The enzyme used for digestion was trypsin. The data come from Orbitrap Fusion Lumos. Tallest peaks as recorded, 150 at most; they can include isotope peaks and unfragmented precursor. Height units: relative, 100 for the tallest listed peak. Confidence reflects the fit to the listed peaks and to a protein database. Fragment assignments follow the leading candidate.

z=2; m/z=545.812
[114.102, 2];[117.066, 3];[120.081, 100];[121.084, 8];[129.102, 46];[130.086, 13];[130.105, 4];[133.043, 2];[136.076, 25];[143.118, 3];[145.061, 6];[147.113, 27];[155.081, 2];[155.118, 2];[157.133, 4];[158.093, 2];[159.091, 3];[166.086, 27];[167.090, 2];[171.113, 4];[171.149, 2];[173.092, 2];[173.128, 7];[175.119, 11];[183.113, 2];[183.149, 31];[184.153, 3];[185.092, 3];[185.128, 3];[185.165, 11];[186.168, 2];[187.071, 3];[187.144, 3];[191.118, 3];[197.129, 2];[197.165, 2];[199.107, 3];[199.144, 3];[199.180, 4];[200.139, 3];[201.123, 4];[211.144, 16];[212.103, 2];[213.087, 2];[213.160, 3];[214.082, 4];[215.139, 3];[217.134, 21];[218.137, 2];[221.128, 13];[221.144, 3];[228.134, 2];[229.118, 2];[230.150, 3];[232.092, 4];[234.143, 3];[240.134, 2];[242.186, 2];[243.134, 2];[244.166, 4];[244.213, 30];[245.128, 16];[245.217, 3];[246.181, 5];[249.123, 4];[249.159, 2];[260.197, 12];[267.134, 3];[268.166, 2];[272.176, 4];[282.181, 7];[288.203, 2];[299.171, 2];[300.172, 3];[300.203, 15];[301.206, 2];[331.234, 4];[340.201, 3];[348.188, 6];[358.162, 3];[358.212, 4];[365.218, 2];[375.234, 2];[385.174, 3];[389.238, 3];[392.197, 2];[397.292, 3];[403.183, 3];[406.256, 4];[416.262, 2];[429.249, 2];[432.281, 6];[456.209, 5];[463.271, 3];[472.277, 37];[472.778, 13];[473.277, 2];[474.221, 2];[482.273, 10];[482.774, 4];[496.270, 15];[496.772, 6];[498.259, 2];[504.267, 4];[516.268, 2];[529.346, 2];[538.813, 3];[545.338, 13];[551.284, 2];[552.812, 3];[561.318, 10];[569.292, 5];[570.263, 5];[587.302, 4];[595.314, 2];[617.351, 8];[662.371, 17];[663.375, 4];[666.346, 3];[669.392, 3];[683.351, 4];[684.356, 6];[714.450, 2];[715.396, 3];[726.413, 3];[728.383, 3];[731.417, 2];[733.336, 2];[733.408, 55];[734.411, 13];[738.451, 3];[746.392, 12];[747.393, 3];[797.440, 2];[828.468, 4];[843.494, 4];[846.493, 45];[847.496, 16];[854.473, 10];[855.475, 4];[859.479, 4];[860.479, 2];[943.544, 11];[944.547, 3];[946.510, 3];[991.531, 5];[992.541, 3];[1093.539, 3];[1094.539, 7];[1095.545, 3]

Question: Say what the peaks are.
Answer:
y1	147.11
y2	260.20
y3	331.23
y4	432.28
y5	561.32
y6	662.37
y7	733.41
y8	846.49
y9	943.54
y9^2	472.28
b2	245.13
b3	358.21
b4	429.25
y1-H2O	129.10
y1-NH3	130.09
y2-H2O	242.19
y7-H2O	715.40
y9-H2O^2	463.27
b3-H2O	340.20
a2	217.13
int AT-H2O	155.08
int LA-CO	157.13
int AT	173.09
int PL-CO	183.15
int LA	185.13
int PL	211.14
int PLA	282.18
int ATET	403.18
Imm-F	120.08
Imm-F M+1	121.08
y1-H2O M+1	130.11
int PL-CO M+1	184.15
a2 M+1	218.14
y9^2 M+1	472.78
y9^2 M+2	473.28
y6 M+1	663.38
y7 M+1	734.41
y8 M+1	847.50
y9 M+1	944.55

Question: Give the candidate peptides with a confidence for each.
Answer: {"FPLATETALK": "99%"}

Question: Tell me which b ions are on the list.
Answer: b2, b3 and b4.

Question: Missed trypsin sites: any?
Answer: None.